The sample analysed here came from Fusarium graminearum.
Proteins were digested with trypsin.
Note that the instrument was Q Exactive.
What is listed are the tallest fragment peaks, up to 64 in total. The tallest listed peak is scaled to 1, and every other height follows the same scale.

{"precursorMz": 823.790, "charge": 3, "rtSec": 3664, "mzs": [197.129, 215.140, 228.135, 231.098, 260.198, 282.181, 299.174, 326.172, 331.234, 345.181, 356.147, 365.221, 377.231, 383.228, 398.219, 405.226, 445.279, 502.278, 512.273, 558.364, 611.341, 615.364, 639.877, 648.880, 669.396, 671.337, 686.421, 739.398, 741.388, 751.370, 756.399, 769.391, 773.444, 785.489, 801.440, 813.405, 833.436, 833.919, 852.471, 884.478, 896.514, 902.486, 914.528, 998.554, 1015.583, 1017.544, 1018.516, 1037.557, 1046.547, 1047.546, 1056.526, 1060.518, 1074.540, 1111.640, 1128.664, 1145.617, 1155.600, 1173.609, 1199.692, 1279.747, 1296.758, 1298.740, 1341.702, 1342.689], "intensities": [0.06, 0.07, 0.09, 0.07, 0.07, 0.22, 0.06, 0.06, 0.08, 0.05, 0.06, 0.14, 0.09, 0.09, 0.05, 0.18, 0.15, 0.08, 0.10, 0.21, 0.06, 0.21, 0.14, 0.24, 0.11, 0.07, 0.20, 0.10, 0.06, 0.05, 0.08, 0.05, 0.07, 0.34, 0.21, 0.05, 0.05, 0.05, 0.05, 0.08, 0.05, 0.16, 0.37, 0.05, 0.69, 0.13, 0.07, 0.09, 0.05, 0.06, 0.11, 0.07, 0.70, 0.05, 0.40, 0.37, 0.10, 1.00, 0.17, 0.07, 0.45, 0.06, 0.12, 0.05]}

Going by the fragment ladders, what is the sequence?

The precursor at m/z 823.790 with charge 3+ has a neutral mass of 2468.348 Da.

y series | from C-terminus | start H2O + H+ (19.018):
y2 260.198: +241.180 = a gap that fits K + L/I (order open)
y3 331.234: +71.036 = A
y4 445.279: +114.045 = N
y5 558.364: +113.085 = L/I
y6 686.421: +128.057 = Q
y7 785.489: +99.068 = V
y8 914.528: +129.039 = E
y9 1015.583: +101.055 = T
y10 1128.664: +113.081 = L/I
y11 1199.692: +71.028 = A
y12 1296.758: +97.066 = P
Subtract the last y ion from the whole peptide (MH+): 1172.60 = a gap, not read here

Here is the b series, read from the N-terminus and starting from a proton (1.007):
b(n) 405.226: +404.219 = a gap, not read here
b(n) 502.278: +97.052 = P
b(n) 615.364: +113.086 = L/I
b(n) 801.440: +186.076 = W
b(n) 902.486: +101.046 = T
b(n) 1074.540: +172.054 = a gap that fits D + G (order open)
b(n) 1173.609: +99.069 = V
b(n) 1341.702: +168.093 = a gap that fits A + P (order open)

Partial sequence: <404.219>PLWT<172.054>VPALTEVQLNA<241.180>. L stands for leucine or isoleucine, which have the same mass.

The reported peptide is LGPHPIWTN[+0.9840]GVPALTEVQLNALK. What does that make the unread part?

The gap of 404.219 is LGPH, calculated 404.217.
The gap of 172.054 is N[+0.9840]G, calculated 172.048.
The gap of 241.180 is LK, calculated 241.179.
Whole peptide: calculated 2468.343 Da, measured 2468.348.

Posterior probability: 95%
Fragment assignments:
ion	m/z
int VP	197.129
int LT	215.140
int VQ	228.135
int TE	231.098
y2	260.198
int PAL	282.181
int LNA	299.174
y3	331.234
a4	377.231
int PALT	383.228
b4	405.226
y4	445.279
b5	502.278
int PALTE	512.273
y5	558.364
int PALTEV	611.341
b6	615.364
y12-H2O 2+	639.877
y12 2+	648.880
y6-NH3	669.396
y6	686.421
a7	773.444
y7	785.489
b7	801.440
b8-H2O	884.478
y8-H2O	896.514
b8	902.486
y8	914.528
y9-NH3	998.554
y9	1015.583
a10	1046.547
a10 M+1	1047.546
b10-H2O	1056.526
b10	1074.540
y10-NH3	1111.640
y10	1128.664
a11	1145.617
b11-H2O	1155.600
b11	1173.609
y11	1199.692
y12	1296.758
b13	1341.702